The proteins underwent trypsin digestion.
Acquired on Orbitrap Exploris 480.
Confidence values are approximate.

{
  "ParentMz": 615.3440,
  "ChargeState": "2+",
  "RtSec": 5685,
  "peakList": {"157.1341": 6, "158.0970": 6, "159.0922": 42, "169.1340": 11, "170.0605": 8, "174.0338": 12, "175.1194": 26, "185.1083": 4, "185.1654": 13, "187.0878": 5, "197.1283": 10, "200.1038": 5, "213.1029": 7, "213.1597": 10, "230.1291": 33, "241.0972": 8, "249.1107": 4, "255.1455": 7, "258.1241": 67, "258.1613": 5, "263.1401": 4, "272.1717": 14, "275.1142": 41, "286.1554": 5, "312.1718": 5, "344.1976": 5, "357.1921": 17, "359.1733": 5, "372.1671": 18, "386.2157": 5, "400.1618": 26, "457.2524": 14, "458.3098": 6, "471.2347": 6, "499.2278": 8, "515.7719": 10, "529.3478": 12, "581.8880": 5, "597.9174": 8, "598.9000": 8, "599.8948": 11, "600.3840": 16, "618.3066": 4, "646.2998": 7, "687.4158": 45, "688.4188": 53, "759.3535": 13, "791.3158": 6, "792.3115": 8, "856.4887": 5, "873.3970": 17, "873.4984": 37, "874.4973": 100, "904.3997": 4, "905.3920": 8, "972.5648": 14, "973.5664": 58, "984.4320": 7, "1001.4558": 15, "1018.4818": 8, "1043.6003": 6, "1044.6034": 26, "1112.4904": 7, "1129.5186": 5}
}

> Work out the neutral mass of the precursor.
M = (m/z − 1.00728) × 2 = 1228.673 Da.

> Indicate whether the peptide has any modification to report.
No modifications to list.

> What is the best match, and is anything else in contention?
WAVWSAAGLLR
How sure: near certain, 99%

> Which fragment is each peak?
imm W at 159.0922, y1 at 175.1194, int(AAG) at 200.1038, a2 at 230.1291, b2 at 258.1241, b3 at 357.1921, y4 at 458.3098, y5 at 529.3478, y6 at 600.3840, y7 at 687.4158, y8 at 873.4984, y9 at 972.5648, y10 at 1043.6003

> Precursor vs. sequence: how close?
+1.4 ppm, based on a calculated m/z of 615.3431.